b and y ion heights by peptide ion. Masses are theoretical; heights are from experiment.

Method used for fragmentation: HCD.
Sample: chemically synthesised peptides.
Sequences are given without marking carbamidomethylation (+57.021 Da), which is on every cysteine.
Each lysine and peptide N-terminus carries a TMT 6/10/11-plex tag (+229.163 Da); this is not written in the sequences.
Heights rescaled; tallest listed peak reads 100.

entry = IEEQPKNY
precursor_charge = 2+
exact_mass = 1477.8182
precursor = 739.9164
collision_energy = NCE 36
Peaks
(182.081, 4) "y1"
(343.254, 33) "b1"
(472.297, 39) "b2"
(504.272, 1) "y6++"
(592.358, 16) "b6++"
(601.339, 57) "b3"
(649.379, 20) "b7++"
(653.382, 10) "y3"
(729.398, 75) "b4"
(750.435, 100) "y4"
(826.451, 6) "b5"
(878.493, 12) "y5"
(1007.536, 12) "y6"
(1136.578, 20) "y7"
//

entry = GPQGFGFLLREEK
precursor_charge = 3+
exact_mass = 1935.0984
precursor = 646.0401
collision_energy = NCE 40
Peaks
(253.163, 7) "y2++"
(287.192, 40) "b1"
(376.276, 49) "y1"
(384.244, 4) "b2"
(395.735, 4) "y4++"
(452.277, 6) "y5++"
(505.318, 32) "y2"
(508.819, 4) "y6++"
(512.303, 22) "b3"
(569.324, 40) "b4"
(582.353, 3) "y7++"
(610.864, 8) "y8++"
(634.361, 44) "y3"
(651.880, 10) "b10++"
(684.398, 5) "y9++"
(712.909, 20) "y10++"
(716.393, 24) "b5"
(773.414, 100) "b6"
(776.938, 8) "y11++"
(780.922, 9) "b12++"
(825.464, 44) "y12++"
(920.483, 59) "b7"
(1033.567, 25) "b8"
(1146.651, 10) "b9"
(1163.699, 6) "y7"
(1220.720, 9) "y8"
(1367.788, 4) "y9"
(1424.810, 14) "y10"
(1552.869, 6) "y11"
//

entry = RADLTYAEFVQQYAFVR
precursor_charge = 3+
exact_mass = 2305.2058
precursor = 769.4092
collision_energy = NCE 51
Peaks
(175.119, 31) "y1"
(193.639, 15) "b1++"
(229.158, 2) "b2++"
(274.187, 5) "y2"
(286.671, 100) "b3++"
(343.213, 6) "b4++"
(386.271, 13) "b1"
(393.737, 9) "b5++"
(421.256, 4) "y3"
(457.308, 6) "b2"
(475.269, 7) "b6++"
(492.293, 5) "y4"
(510.787, 3) "b7++"
(572.335, 39) "b3"
(575.309, 2) "b8++"
(655.356, 4) "y5"
(685.419, 6) "b4"
(783.415, 2) "y6"
(786.467, 7) "b5"
(911.473, 1) "y7"
(949.530, 4) "b6"
(1020.568, 2) "b7"
(1149.610, 3) "b8"
//

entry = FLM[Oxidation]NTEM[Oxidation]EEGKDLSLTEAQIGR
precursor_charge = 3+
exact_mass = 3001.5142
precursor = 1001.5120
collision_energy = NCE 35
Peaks
(175.119, 38) "y1"
(232.140, 15) "y2"
(345.224, 15) "y3"
(377.239, 83) "b1"
(473.283, 8) "y4"
(490.323, 62) "b2"
(544.320, 62) "y5"
(637.358, 12) "b3"
(673.363, 15) "y6"
(751.401, 8) "b4"
(774.410, 27) "y7"
(780.451, 12) "y12++"
(808.962, 44) "y13++"
(852.449, 6) "b5"
(873.483, 31) "y14++"
(887.495, 19) "y8"
(938.005, 13) "y15++"
(974.527, 52) "y9"
(981.491, 15) "b6"
(1087.611, 100) "y10"
(1183.589, 8) "y19++"
(1202.638, 35) "y11"
(1329.656, 6) "b19++"
(1616.917, 13) "y13"
//

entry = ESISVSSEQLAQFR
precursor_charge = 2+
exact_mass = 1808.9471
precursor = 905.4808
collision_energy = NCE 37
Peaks
(175.119, 64) "y1"
(322.187, 17) "y2"
(359.213, 91) "b1"
(446.245, 100) "b2"
(450.246, 12) "y3"
(521.283, 19) "y4"
(559.329, 48) "b3"
(634.367, 12) "y5"
(646.361, 65) "b4"
(745.429, 40) "b5"
(762.426, 32) "y6"
(832.461, 25) "b6"
(891.468, 9) "y7"
(919.493, 13) "b7"
(978.500, 12) "y8"
(1048.536, 25) "b8"
(1065.532, 36) "y9"
(1164.601, 15) "y10"
(1176.595, 25) "b9"
(1251.633, 38) "y11"
(1289.679, 8) "b10"
(1360.716, 6) "b11"
(1364.717, 12) "y12"
(1451.749, 30) "y13"
(1488.774, 2) "b12"
(1635.843, 7) "b13"
//

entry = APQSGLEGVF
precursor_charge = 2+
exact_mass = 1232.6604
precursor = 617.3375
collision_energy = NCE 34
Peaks
(166.086, 23) "y1"
(265.155, 7) "y2"
(301.207, 17) "b1"
(398.260, 3) "b2"
(526.319, 26) "b3"
(613.351, 15) "b4"
(670.372, 100) "b5"
(783.456, 37) "b6"
(912.499, 30) "b7"
(969.520, 86) "b8"
(1068.589, 3) "b9"
//

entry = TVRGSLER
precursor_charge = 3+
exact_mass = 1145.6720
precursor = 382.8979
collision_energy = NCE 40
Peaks
(175.119, 100) "y1"
(209.126, 2) "y3++"
(293.697, 7) "b3++"
(304.162, 16) "y2"
(322.208, 4) "b4++"
(331.218, 44) "b1"
(359.204, 4) "y6++"
(365.724, 13) "b5++"
(417.246, 14) "y3"
(422.266, 3) "b6++"
(430.286, 15) "b2"
(486.787, 5) "b7++"
(504.278, 11) "y4"
(561.299, 36) "y5"
(730.441, 1) "b5"
//

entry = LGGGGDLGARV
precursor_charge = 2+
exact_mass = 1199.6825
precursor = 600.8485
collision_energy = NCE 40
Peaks
(274.187, 3) "y2"
(343.254, 20) "b1"
(345.224, 1) "y3"
(400.276, 6) "b2"
(402.246, 4) "y4"
(457.297, 4) "b3"
(514.319, 4) "b4"
(515.330, 72) "y5"
(542.309, 7) "b10++"
(571.340, 6) "b5"
(630.357, 1) "y6"
(686.367, 100) "b6"
(687.378, 21) "y7"
(744.400, 2) "y8"
(799.451, 11) "b7"
(801.421, 3) "y9"
(856.473, 22) "b8"
(858.443, 26) "y10"
(927.510, 10) "b9"
//

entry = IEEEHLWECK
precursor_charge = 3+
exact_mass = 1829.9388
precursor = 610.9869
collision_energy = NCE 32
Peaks
(343.254, 2) "b1"
(376.276, 10) "y1"
(426.218, 3) "y4++"
(434.224, 100) "b5++"
(472.297, 4) "b2"
(482.760, 1) "y5++"
(490.766, 23) "b6++"
(536.306, 35) "y2"
(551.289, 3) "y6++"
(583.806, 7) "b7++"
(601.339, 14) "b3"
(615.811, 2) "y7++"
(648.327, 12) "b8++"
(665.349, 47) "y3"
(728.342, 1) "b9++"
(730.382, 66) "b4"
(851.428, 63) "y4"
(867.441, 25) "b5"
(964.512, 14) "y5"
(980.525, 6) "b6"
//